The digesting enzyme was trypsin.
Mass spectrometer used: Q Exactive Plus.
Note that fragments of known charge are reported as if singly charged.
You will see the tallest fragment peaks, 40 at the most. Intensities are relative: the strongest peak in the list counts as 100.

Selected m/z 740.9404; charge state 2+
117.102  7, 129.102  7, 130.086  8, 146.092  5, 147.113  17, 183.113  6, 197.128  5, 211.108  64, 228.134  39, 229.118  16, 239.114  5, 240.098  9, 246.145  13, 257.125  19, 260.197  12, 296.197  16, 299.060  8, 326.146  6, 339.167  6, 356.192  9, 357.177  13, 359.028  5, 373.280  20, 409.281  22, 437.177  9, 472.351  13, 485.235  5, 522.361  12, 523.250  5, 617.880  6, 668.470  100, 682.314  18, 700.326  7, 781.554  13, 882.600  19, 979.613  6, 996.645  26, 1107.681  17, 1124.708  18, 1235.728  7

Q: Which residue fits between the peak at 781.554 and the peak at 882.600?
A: Peak-to-peak difference 101.046; matches threonine (T), residue mass 101.048.

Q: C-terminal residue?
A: Lysine (K)

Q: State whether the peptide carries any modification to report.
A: Yes. Modification list: acetylation on the N-terminus.

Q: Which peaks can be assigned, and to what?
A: y(1) +K = 147.113, y(2) +L = 260.197, y(3) +L = 373.280, y(4) +V = 472.351, y(6) +PV = 668.470, y(7) +I = 781.554, y(8) +T = 882.600, y(9) +N = 996.645, y(10) +Q = 1124.708, b(2) +(ac)-SV = 229.118, b(3) +Q = 357.177, b(4) +Q = 485.235, b(6) +NT = 700.326, y(1)-H2O = 129.102, y(1)-NH3 = 130.086, y(9)-NH3 = 979.613, y(10)-NH3 = 1107.681, y(11)-NH3 = 1235.728, y(11)-H2O(2+) = 617.880, b(2)-H2O = 211.108, b(3)-H2O = 339.167, b(6)-H2O = 682.314, PV internal = 197.128, VQ internal = 228.134, QQ internal = 257.125, PVV internal = 296.197, VQQ internal = 356.192, IPVV internal = 409.281, PVVLL internal = 522.361

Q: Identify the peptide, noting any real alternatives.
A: {"(ac)-SVQQNTIPVVLLK": "99%"}

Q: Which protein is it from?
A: Archaeal thermosome subunit (ths2, A0A060HGQ0), residues 2 to 14.

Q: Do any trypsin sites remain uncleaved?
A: Zero.

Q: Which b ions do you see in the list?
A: b2, b3, b4 and b6.

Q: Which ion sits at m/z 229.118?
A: The peak at m/z 229.118 is b(2): the first 2 residues (SV), charge 1+.